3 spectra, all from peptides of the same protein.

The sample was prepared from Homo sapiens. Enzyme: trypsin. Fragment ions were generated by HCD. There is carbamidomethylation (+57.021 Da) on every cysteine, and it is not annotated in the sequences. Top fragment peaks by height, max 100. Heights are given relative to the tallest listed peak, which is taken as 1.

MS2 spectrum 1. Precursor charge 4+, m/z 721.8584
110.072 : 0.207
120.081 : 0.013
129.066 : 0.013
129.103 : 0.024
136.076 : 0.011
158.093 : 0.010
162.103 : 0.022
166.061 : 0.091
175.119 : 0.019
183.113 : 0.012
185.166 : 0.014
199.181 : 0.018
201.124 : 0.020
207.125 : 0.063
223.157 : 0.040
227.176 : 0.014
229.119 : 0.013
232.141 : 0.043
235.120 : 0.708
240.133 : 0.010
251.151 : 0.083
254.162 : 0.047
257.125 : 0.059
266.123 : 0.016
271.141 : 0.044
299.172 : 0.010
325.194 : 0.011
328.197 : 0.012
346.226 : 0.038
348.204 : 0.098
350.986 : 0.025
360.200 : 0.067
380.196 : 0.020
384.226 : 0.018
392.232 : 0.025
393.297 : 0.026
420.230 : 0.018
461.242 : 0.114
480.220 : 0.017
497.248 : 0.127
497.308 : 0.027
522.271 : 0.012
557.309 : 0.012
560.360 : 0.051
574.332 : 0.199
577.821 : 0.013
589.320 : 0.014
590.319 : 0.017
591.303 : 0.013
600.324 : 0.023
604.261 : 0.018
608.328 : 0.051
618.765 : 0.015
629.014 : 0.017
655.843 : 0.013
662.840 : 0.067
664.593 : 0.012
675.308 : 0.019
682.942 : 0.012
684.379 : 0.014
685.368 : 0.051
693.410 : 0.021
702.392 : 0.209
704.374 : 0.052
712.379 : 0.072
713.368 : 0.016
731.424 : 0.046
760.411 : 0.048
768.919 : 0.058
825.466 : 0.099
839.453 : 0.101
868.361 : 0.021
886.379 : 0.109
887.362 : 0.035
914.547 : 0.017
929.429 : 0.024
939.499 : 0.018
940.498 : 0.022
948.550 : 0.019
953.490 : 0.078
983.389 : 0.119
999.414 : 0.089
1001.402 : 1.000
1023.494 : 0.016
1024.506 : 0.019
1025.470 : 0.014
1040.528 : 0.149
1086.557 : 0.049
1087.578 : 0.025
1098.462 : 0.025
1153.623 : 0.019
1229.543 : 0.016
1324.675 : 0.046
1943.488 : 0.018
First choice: RPQ[Deamidated]DICDDPHLIVGNISNHQLTQGR
Probability correct: 99%
Alternatives: n/a
Assignments: 110.07 [imm(H)], 158.09 [y1-17], 175.12 [y1], 183.11 [internal IS-18], 199.18 [internal LI-28], 201.12 [internal IS], 207.13 [internal PH-28], 223.16 [internal HL-28], 227.18 [internal LI], 229.12 [internal DI], 232.14 [y2], 235.12 [internal PH], 251.15 [internal HL], 254.16 [b2], 266.12 [internal HQ], 271.14 [internal VGN], 348.20 [internal PHL], 360.20 [y3], 384.23 [internal IVGN], 420.23 [y7(2+)], 461.24 [y4], 480.22 [b4-18], 557.31 [y5-17], 560.36 [internal PHLIV], 574.33 [y5], 662.84 [y12(2+)], 684.38 [y6-18], 685.37 [y6-17], 702.39 [y6], 712.38 [y13(2+)], 760.41 [y14-17(2+)], 768.92 [y14(2+)], 825.47 [y15(2+)], 839.45 [y7], 868.36 [b7-18], 886.38 [b7], 953.49 [y8], 983.39 [b8-18], 1001.40 [b8], 1023.49 [b18(2+)], 1040.53 [y9], 1098.46 [b9], 1153.62 [y10], 1324.68 [y12]

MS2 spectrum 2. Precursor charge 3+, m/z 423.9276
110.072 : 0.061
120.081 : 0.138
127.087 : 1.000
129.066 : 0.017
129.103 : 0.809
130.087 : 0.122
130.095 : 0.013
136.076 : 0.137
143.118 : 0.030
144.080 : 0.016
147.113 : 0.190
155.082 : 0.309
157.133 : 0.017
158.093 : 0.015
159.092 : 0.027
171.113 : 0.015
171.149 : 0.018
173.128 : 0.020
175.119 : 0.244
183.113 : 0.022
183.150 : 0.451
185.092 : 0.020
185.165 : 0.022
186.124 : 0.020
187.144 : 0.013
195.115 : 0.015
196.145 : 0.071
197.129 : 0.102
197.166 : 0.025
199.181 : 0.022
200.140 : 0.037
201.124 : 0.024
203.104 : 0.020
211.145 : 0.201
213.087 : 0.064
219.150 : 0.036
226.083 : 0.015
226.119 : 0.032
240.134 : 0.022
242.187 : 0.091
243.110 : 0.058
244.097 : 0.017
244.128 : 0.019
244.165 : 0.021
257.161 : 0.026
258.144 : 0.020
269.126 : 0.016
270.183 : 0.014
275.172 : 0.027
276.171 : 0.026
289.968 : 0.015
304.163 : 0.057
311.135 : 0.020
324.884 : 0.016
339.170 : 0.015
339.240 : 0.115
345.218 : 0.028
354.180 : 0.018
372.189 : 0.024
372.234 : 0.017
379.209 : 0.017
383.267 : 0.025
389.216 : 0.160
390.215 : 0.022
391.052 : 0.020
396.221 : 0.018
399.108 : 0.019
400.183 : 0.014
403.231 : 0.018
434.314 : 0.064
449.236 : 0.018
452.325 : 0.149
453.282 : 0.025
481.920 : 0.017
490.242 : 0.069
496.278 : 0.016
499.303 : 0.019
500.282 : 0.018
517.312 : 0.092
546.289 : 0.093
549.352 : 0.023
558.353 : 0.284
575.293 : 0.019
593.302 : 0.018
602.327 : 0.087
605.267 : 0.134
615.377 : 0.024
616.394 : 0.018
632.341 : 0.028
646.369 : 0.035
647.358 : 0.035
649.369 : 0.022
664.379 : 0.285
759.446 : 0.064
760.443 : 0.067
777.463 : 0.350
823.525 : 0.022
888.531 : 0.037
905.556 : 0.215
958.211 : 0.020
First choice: GPPLKLFKNQK
Probability correct: 99%
Alternatives: n/a
Assignments: 120.08 [imm(F)], 127.09 [a2], 129.10 [y1-18], 130.09 [y1-17], 147.11 [y1], 155.08 [b2], 183.15 [internal PL-28], 195.12 [internal PP], 211.15 [internal PL], 242.19 [internal LK], 243.11 [internal NQ], 257.16 [y2-18], 258.14 [y2-17], 275.17 [y2], 276.17 [internal FK], 339.24 [internal PLK], 372.19 [y3-17], 389.22 [y3], 390.22 [internal FKN], 452.33 [internal PLKL], 453.28 [y7(2+)], 499.30 [y4-18], 500.28 [y4-17], 517.31 [y4], 558.35 [y9(2+)], 647.36 [y5-17], 664.38 [y5], 760.44 [y6-17], 777.46 [y6], 888.53 [y7-17], 905.56 [y7]

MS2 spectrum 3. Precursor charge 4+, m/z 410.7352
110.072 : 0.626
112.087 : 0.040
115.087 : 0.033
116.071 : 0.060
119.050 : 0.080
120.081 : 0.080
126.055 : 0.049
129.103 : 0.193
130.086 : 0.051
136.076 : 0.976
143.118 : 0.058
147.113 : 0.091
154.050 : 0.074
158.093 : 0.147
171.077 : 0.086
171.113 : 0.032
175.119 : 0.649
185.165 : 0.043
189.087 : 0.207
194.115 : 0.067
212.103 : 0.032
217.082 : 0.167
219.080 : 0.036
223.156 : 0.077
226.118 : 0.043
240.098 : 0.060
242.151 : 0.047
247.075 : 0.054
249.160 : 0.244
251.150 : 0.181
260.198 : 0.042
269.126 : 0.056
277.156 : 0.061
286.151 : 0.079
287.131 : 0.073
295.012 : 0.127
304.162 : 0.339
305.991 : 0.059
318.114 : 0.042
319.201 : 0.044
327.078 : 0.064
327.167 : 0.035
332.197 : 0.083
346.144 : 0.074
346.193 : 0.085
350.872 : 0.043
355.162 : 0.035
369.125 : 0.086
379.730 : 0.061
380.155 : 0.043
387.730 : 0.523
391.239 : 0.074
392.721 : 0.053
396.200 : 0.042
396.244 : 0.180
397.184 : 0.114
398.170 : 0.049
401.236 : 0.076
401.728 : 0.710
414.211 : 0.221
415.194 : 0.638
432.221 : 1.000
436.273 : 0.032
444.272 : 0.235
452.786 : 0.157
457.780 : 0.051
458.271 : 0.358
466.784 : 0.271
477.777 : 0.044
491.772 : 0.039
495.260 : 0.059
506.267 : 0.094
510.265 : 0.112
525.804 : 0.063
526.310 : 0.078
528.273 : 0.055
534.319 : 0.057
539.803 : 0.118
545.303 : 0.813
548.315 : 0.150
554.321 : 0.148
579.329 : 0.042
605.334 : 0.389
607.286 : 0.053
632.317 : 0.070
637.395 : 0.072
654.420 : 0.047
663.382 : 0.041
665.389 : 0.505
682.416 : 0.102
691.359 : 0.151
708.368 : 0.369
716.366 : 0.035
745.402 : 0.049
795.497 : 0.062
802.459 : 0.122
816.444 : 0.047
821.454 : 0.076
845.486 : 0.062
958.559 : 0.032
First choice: KFRLHHLYIQER
Probability correct: 99%
Alternatives: n/a
Assignments: 110.07 [imm(H)], 112.09 [imm(R-17)], 120.08 [imm(F)], 136.08 [imm(Y)], 158.09 [y1-17], 175.12 [y1], 223.16 [internal LH-28], 242.15 [internal IQ], 249.16 [internal LY-28], 251.15 [internal LH], 277.16 [internal LY], 286.15 [y2-18], 304.16 [y2], 401.24 [b6-18(2+)], 401.73 [b6-17(2+)], 414.21 [y3-18], 415.19 [y3-17], 432.22 [y3], 457.78 [b7-18(2+)], 458.27 [b7-17(2+)], 466.78 [b7(2+)], 528.27 [y4-17], 539.80 [b8-17(2+)], 545.30 [y4], 548.32 [b8(2+)], 554.32 [internal FRLH], 654.42 [a5], 665.39 [b5-17], 682.42 [b5], 708.37 [y5], 821.45 [y6]

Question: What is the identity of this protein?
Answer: Calpain-6 (CAPN6, Q9Y6Q1).

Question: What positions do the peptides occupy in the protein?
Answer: GPPLKLFKNQK (2-12), RPQDICDDPHLIVGNISNHQLTQGR (53-77), KFRLHHLYIQER (433-444).

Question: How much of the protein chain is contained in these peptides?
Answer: 7% (48 of 641 residues).